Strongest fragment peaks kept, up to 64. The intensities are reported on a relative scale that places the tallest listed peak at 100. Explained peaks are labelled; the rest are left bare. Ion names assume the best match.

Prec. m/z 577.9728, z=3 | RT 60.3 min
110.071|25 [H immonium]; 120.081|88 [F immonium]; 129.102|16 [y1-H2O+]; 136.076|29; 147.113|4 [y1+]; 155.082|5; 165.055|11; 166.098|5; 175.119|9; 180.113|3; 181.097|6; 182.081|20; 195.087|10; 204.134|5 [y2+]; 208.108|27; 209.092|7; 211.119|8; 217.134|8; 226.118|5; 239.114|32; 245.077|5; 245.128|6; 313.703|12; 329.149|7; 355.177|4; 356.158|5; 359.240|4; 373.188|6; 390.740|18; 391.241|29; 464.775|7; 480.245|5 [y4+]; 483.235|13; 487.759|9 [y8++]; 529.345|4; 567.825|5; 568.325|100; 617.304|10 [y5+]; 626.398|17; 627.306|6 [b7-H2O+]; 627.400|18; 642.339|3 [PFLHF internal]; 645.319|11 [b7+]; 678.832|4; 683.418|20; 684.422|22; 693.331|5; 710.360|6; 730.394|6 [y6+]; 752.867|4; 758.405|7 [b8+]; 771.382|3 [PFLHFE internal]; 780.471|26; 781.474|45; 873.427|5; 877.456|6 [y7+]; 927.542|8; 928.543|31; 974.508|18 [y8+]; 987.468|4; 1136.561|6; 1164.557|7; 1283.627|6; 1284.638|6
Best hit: KVGGDSTLPFLHFEGK
ID confidence: 99%
Not ruled out: nothing close
Molecular formula: C80H122N20O23 | Error: -1.5 ppm | Backbone bonds with an ion: 8 of 15 | Measured neutral mass: 1730.897 Da | Specificity: one end was not made by the enzyme | Stretches of unproven order: K1-T7, F13-E14

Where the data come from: The protein sample was treated with trypsin for digestion. Instrument: Orbitrap Exploris 480, HCD.